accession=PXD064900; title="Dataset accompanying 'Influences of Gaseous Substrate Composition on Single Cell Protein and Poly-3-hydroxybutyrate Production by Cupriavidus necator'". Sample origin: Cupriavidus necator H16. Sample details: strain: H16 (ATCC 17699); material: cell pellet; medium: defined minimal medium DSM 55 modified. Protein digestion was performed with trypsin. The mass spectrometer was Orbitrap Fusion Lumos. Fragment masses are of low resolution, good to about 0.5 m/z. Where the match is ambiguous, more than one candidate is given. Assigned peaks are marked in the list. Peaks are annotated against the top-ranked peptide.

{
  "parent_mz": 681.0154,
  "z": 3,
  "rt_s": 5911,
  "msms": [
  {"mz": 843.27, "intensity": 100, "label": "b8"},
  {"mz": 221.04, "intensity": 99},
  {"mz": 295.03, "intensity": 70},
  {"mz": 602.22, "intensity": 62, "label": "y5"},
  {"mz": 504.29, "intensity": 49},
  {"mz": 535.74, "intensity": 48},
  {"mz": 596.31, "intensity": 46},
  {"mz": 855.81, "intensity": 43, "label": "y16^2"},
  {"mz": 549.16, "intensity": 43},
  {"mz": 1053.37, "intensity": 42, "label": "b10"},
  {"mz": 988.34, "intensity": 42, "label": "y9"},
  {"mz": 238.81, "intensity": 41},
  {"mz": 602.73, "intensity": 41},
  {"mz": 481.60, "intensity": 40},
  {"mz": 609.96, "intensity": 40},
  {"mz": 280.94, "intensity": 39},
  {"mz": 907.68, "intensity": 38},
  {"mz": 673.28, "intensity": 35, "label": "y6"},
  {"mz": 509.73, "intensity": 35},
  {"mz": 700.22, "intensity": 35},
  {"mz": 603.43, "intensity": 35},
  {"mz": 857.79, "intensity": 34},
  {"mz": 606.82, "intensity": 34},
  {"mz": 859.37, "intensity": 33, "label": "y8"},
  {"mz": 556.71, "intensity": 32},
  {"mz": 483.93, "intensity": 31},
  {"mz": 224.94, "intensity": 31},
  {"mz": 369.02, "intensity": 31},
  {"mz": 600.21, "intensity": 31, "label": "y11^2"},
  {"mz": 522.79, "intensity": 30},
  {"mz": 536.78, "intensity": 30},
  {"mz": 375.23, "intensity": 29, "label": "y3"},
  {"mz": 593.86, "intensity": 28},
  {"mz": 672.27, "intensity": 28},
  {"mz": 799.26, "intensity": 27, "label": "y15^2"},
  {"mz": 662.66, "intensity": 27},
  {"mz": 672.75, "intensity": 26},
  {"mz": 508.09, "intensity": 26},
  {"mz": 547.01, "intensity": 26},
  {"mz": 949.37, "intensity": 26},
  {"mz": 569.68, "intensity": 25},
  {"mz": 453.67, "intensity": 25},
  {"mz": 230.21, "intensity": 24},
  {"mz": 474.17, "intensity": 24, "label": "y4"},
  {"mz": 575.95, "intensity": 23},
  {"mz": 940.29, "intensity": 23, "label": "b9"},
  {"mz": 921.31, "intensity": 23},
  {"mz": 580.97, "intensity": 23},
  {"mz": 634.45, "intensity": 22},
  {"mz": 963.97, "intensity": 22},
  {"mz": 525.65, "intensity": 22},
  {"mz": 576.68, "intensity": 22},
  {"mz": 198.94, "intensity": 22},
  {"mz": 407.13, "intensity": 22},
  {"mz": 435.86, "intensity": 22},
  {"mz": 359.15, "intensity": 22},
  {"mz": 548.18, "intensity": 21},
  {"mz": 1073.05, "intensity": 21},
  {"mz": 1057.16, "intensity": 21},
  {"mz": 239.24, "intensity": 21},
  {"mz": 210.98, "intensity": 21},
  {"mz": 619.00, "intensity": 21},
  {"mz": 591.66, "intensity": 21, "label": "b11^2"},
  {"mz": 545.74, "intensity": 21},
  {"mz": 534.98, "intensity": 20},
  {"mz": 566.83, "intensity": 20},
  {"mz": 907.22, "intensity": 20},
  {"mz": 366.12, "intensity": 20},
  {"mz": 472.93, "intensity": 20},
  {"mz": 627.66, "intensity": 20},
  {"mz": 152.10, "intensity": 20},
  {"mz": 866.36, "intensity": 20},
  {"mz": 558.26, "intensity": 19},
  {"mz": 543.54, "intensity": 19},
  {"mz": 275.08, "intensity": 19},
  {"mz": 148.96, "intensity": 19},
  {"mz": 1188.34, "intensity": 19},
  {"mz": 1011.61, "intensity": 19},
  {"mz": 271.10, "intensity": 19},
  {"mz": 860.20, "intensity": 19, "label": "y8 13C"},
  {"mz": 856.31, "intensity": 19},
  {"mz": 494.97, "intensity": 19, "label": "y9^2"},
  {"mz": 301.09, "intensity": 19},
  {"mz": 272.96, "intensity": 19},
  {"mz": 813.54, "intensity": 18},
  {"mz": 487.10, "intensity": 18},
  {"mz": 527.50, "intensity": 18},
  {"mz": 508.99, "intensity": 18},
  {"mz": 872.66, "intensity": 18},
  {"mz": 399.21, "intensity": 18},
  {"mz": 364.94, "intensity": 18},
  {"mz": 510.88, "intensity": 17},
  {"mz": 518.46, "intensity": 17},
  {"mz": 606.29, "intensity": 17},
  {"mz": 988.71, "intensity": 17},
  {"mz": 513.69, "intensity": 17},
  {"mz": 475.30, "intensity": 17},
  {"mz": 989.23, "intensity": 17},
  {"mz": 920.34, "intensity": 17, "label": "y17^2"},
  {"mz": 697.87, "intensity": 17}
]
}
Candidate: DSQLGRGEPIEDAAQVISR
Confidence: near certain
Modified residues: none | Calculated monoisotopic mass: 2040.0236 Da | Bonds covered: 11 of 18 | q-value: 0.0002 | Protein's organism: Cupriavidus necator | Order not shown by the fragments: D1-S2, G5-E8, D12-A13, I17-R19